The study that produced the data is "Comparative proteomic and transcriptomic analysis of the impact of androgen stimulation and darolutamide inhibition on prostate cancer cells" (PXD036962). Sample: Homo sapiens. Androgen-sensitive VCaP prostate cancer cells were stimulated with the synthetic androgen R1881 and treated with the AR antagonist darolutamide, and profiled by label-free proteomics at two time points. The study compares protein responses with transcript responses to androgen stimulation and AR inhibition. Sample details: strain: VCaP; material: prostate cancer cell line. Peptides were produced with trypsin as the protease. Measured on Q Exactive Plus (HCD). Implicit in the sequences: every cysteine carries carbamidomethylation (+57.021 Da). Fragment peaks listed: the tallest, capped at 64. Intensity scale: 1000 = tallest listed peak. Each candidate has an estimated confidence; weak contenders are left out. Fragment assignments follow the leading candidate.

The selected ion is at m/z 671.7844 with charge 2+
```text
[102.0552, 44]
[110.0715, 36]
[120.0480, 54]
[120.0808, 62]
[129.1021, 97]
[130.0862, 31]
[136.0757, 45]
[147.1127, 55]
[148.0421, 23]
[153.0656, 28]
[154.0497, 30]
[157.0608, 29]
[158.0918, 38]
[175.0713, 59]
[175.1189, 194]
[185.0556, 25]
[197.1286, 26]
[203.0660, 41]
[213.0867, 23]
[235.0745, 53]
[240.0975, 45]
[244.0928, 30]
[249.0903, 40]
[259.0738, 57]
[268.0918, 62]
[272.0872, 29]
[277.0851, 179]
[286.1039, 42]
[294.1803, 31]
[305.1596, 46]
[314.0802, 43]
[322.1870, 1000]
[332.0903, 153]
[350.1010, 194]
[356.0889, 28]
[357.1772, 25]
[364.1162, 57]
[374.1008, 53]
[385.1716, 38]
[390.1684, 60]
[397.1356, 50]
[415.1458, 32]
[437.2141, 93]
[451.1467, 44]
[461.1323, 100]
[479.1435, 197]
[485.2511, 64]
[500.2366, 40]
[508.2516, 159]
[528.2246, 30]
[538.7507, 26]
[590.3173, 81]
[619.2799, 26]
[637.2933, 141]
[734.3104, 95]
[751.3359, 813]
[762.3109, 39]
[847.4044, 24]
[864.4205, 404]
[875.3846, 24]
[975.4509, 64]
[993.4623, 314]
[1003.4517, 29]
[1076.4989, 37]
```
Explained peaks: {"immonium E": 102.0552, "immonium F": 120.0808, "y1-NH3": 158.0918, "a2": 175.0713, "y1": 175.1189, "b2-H2O": 185.0556, "b2": 203.0660, "internal SM[+15.9949]": 235.0745, "internal NE": 244.0928, "internal M[+15.9949]E-CO": 249.0903, "internal M[+15.9949]E-H2O": 259.0738, "internal M[+15.9949]E": 277.0851, "b3-CH4SO": 286.1039, "y2-NH3": 305.1596, "y2": 322.1870, "b3-H2O": 332.0903, "b3": 350.1010, "internal EIN": 357.1772, "internal SM[+15.9949]E": 364.1162, "internal M[+15.9949]EI": 390.1684, "b4-CH4SO": 415.1458, "y3": 437.2141, "a4": 451.1467, "b4-H2O": 461.1323, "b4": 479.1435, "y4": 508.2516, "y5-H2O": 619.2799, "y5": 637.2933, "y6-NH3": 734.3104, "y6": 751.3359, "y7": 864.4205, "y8-H2O": 975.4509, "y8": 993.4623, "y9-CH4SO": 1076.4989}
Candidates, best first:
1) DSM[+15.9949]EINEADFR, probability 0.99
Modifications: oxidation on M3 | Theoretical neutral mass: 1341.5507 Da | Share of listed intensity explained: 80% | Bonds covered: 9 of 10 | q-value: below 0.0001 | Species: Homo sapiens | Neutral mass: 1341.554 Da | Order taken from the database: D1-S2